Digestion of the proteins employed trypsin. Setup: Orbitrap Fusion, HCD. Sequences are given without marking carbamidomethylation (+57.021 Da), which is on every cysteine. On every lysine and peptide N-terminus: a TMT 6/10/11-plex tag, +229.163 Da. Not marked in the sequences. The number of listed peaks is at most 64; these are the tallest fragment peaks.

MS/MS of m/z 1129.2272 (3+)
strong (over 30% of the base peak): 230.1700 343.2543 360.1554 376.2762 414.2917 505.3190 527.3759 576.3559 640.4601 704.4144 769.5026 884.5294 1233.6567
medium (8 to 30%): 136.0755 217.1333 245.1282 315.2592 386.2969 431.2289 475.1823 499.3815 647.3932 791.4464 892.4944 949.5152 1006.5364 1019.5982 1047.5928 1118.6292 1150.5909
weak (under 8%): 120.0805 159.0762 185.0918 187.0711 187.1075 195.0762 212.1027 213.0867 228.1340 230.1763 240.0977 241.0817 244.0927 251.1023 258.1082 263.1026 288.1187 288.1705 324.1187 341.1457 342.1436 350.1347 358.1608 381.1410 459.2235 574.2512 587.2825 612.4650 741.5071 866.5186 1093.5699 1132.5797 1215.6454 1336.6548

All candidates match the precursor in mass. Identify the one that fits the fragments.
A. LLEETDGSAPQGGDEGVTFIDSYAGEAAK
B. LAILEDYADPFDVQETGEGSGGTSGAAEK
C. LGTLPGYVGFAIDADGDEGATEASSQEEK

Selected: B, LAILEDYADPFDVQETGEGSGGTSGAAEK.

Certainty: near certain
Marked peaks:
120.08	imm. F
136.08	imm. Y
159.08	int(TG)
185.09	int(DP-CO)
187.07	int(AD)
213.09	int(DP)
217.13	int(PF-CO)
228.13	int(VQ)
230.17	whole tag
240.10	int(QE-H2O)
244.09	int(GEG)
245.13	int(PF)
258.11	int(QE)
263.10	int(FD)
288.12	int(ETG)
315.26	a1
343.25	b1
350.13	int(DYA)
358.16	int(LED)
360.16	int(DPF)
376.28	y1
386.30	a2
414.29	b2
459.22	int(PFDV)
475.18	int(DPFD)
499.38	a3
505.32	y2
527.38	b3
576.36	y3
587.28	int(PFDVQ)
612.47	a4
640.46	b4
647.39	y4
704.41	y5
741.51	a5
769.50	b5
791.45	y6
866.52	b6-H2O
884.53	b6
892.49	y7
949.52	y8
1006.54	y9
1019.60	a7
1047.59	b7
1093.57	y10
1118.63	b8
1132.58	y11-H2O
1150.59	y11
1215.65	b9-H2O
1233.66	b9
1336.65	y13